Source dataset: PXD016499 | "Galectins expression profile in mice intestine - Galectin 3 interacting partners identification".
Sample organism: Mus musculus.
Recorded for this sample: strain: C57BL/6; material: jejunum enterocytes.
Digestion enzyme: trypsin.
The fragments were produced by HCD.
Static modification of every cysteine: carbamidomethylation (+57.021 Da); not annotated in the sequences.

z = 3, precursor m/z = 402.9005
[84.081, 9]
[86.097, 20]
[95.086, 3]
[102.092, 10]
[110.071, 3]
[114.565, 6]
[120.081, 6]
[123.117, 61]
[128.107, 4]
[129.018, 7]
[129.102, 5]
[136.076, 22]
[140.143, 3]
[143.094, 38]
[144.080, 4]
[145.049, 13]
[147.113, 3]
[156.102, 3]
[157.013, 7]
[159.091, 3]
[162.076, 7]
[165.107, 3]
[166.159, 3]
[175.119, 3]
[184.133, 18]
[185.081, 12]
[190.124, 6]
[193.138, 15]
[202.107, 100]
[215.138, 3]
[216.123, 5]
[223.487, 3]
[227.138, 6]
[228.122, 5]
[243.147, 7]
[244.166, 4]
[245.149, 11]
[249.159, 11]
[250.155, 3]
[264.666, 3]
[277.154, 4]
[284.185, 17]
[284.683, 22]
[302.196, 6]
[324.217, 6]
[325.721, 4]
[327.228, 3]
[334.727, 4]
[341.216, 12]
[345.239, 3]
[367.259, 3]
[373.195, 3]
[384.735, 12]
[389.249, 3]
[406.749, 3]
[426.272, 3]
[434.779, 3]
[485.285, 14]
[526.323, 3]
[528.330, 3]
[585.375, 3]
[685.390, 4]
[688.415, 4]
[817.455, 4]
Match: LYLEWINKK - 90%
Calculated monoisotopic mass: 1205.6808 Da
Mass error: -1.0 ppm
Matched intensity: 15%
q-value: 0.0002
Protein match: Apoptotic protease-activating factor 1 (Apaf1, O88879)
Location: 593-601
Organism: Mus musculus
Observed mass: 1205.680 Da
Order not fixed by the main ion series: L1-Y2, W5-I6, N7-K8
Fragment ions: imm Y 136.076, imm L/I 86.097, a2+ 249.159, imm K-NH3 84.081, y1-H2O+ 129.102, y6+ 817.455, y5+ 688.415, b2+ 277.154, y3+ 389.249, y1+ 147.113, imm W 159.091